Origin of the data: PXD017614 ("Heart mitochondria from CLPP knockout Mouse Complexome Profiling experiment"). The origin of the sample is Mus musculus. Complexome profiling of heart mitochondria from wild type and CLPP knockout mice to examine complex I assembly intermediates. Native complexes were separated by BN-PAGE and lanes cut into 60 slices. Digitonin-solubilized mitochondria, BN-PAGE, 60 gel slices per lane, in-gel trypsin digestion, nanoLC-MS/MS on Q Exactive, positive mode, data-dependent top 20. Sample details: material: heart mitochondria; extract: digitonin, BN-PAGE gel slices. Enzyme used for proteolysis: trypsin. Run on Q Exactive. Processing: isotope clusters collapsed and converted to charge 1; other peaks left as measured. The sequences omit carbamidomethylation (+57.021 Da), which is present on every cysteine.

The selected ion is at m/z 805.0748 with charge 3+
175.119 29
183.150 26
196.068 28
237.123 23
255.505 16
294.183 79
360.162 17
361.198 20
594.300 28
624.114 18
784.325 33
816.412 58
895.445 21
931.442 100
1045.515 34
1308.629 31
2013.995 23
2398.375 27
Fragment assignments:
y1 175.119
y2 361.198
y6 816.412
y7 931.442
y10 1308.629
b8 895.445
PPV internal 294.183
PPVWN internal 594.300
Possible sequences:
#1 GPFPPVWNPITYLDNNNLWR (prob. 0.90)
Modified residues: none | Calculated mass: 2412.2015 Da | Mass error: +0.4 ppm | Backbone bonds with an ion: 6 of 19 | Taxon: Mus musculus | Order taken from the database: G1-N8, P9-I10, T11-L13, N15-L18